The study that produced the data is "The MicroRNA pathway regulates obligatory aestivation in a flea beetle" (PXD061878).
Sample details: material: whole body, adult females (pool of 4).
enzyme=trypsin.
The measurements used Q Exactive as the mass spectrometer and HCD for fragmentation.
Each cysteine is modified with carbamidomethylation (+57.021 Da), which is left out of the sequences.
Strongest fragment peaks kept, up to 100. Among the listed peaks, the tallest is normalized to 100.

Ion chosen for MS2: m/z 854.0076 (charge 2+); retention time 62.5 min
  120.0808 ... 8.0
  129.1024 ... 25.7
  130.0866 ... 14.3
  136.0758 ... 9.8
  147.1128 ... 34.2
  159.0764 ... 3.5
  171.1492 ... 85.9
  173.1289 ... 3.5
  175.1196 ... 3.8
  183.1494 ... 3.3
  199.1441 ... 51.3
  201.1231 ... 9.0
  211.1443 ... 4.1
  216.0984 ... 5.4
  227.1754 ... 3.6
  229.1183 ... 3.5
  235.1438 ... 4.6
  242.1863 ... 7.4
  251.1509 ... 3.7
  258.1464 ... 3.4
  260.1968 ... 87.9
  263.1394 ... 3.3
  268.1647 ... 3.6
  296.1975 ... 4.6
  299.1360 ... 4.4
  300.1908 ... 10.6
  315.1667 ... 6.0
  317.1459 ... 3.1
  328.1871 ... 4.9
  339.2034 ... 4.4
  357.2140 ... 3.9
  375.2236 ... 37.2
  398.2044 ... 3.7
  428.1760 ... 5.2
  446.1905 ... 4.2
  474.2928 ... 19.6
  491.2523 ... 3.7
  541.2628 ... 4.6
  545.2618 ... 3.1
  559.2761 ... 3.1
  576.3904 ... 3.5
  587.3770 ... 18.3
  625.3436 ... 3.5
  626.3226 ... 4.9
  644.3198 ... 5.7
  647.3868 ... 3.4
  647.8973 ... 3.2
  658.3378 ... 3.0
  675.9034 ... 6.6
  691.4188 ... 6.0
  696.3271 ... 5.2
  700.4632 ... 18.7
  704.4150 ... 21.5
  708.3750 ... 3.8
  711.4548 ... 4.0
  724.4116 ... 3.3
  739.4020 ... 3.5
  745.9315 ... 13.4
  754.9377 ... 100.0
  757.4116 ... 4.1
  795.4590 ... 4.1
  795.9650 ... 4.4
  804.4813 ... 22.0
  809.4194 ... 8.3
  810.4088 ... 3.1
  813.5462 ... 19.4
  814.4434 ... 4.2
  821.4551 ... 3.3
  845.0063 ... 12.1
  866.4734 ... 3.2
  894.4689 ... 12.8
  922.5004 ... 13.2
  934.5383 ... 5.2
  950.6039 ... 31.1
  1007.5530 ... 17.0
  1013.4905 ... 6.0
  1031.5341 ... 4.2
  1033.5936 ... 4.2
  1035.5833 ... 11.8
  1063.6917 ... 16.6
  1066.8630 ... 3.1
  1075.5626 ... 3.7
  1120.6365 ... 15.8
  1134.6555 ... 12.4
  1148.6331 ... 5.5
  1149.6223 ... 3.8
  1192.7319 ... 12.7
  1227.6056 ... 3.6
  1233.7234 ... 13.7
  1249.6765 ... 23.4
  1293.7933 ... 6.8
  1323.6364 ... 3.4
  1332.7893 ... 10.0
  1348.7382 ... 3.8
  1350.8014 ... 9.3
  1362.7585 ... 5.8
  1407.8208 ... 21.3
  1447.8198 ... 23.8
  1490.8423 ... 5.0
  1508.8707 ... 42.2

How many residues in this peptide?
Length: 16 residues.

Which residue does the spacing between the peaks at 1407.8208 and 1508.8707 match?
The spacing of 101.0499 matches threonine (T), whose residue mass is 101.0477.

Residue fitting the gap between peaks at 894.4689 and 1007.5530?
The observed gap, 113.0841, agrees with the residue mass of leucine or isoleucine (L/I), 113.0841.

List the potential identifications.
1. VVTGGTELHLLLVDLK | 0.99

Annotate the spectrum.
y_14^2+	754.9377
y_2	260.1968
a_2	171.1492
b_2	199.1441
y_14	1508.8707
y_3	375.2236
y_1	147.1128
y_8	950.6039
y_1-18	129.1024
b_14	1447.8198
y_13^2+	704.4150
y_13	1407.8208
y_4	474.2928
y_7	813.5462
y_6	700.4632
y_5	587.3770
b_10	1007.5530
y_9	1063.6917
b_11	1120.6365
y_1-17	130.0866
b_12	1233.7234
y_14-18^2+	745.9315
b_9	894.4689
y_10	1192.7319
precursor-18^2+	845.0063
b_3	300.1908
b_13	1332.7893
y_12	1350.8014
internal VT	201.1231
y_2-18	242.1863
y_12^2+	675.9034
internal VTGG	315.1667
b_7	644.3198
internal TGG	216.0984
internal LVD	328.1871
y_15-17^2+	795.9650
b_4-18	339.2034
b_8	757.4116
b_4	357.2140
internal LH	251.1509
internal LL	227.1754
b_8-18	739.4020
internal VT-28	173.1289
internal TG	159.0764
internal DL	229.1183
internal VTG	258.1464
y_11^2+	647.3868
b_14^2+	724.4116
a_9	866.4734
internal TGGT	317.1459

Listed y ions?
y1, y2, y3, y4, y5, y6, y7, y8, y9, y10, y11, y12, y13 and y14.

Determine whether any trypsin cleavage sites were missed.
None were missed.

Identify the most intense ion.
At m/z 754.9377 the ion is y_14^2+, which denotes the last 14 residues (TGGTELHLLLVDLK), charge 2+.

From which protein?
Serine hydroxymethyltransferase (PSYICH_LOCUS1901, A0A9P0CFD9), residues 368 to 383.